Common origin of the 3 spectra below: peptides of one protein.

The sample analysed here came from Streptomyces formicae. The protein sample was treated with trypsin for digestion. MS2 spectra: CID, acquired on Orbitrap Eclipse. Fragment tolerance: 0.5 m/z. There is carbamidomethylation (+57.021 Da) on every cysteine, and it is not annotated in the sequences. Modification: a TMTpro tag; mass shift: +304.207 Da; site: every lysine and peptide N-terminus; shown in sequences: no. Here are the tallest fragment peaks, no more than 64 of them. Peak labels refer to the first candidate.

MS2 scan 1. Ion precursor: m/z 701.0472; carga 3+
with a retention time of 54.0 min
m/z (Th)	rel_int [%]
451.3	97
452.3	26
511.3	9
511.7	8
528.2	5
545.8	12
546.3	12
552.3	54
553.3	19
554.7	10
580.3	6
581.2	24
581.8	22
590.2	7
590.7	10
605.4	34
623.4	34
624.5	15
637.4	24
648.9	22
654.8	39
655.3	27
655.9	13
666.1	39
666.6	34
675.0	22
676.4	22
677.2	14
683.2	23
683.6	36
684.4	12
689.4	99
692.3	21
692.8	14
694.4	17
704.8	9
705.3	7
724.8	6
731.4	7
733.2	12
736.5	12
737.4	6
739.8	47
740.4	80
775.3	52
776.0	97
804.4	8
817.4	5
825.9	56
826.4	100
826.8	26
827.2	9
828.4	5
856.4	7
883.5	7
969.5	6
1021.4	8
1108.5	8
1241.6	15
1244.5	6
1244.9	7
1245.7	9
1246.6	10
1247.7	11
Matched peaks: y1 +K 451.3; y2 +T 552.3; y3 +A 623.4; y4 +A 694.4; b8 1021.4; b8 2+ 511.3; b9 +S 1108.5; b9 2+ 554.7; b11 2+ +AE 654.8; b13 2+ +VA 739.8; b14 2+ +A 775.3; b15 2+ +T 826.4; y4-H2O 676.4; b9-H2O 2+ 545.8; y1 M+1 452.3; y2 M+1 553.3; y3 M+1 624.5
Candidates, best first:
#1 PTSSASDASAEVAATK | 99%

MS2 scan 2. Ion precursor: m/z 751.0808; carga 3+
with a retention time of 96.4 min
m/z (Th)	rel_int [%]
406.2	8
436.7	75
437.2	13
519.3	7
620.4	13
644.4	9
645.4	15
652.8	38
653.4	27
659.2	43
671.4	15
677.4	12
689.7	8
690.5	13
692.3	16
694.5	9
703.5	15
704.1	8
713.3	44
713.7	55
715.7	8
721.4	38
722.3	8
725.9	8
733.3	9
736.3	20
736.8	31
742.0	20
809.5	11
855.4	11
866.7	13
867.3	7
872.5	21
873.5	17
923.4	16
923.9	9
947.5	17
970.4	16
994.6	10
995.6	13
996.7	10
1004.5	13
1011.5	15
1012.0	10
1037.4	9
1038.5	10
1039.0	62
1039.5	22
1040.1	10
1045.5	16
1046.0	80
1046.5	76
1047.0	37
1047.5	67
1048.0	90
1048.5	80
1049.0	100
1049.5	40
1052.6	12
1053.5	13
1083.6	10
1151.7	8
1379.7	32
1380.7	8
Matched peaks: y7 872.5; y7 2+ 436.7; y11 2+ 652.8; y15 2+ 867.3; y16 2+ +I 923.4; b1 +T 406.2; b2 +I 519.3; b3 +T 620.4; b4 +T 721.4; b6 +PE 947.5; b7 +G 1004.5; b8 +F 1151.7; b10 +LD 1379.7; b10 2+ 690.5; b11 2+ +A 725.9; b16 2+ 1039.0; y5-NH3 671.4; y7-NH3 855.4; b4-H2O 703.5; b4 M+1 722.3; b10 M+1 1380.7
Candidates, best first:
#1 TITTPEGFLDALEEVRR | 99%

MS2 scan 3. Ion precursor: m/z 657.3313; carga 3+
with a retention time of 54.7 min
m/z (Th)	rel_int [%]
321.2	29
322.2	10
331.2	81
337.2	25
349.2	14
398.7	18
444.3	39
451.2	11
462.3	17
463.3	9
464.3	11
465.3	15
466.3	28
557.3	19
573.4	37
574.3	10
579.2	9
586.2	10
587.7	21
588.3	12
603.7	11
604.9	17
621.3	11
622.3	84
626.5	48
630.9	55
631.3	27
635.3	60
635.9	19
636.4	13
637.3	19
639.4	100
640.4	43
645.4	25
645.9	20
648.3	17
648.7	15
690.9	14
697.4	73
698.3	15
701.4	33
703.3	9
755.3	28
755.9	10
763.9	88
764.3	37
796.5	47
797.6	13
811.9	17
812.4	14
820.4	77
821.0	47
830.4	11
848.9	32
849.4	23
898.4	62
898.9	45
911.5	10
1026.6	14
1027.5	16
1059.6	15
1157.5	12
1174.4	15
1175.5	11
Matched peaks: y3 +GVR 331.2; y4 +I 444.3; y5 +E 573.4; y6 +Q 701.4; y7 +E 830.4; y9 +DN 1059.6; y10 +D 1174.4; y10 2+ 587.7; y11 2+ +V 637.3; b4 697.4; b5 +V 796.5; b6 +D 911.5; b7 +D 1026.6; b9 2+ +NE 635.3; b11 2+ +QE 763.9; b12 2+ +I 820.4; b13 2+ +G 848.9; b14 2+ +V 898.4; b9-H2O 2+ or b3 626.5; y5 M+1 574.3; b4 M+1 698.3; b5 M+1 797.6; y10 M+1 1175.5
Candidates, best first:
#1 TGYAVDDNEQEIGVR | 99%

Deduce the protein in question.
Transcriptional regulator, IclR family (KY5_6612c, A0A291QIL2).

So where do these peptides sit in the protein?
PTSSASDASAEVAATK (2-17), TITTPEGFLDALEEVRR (186-202), TGYAVDDNEQEIGVR (203-217).

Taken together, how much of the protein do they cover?
The sequence coverage is 48 of 271 residues, equal to 18%.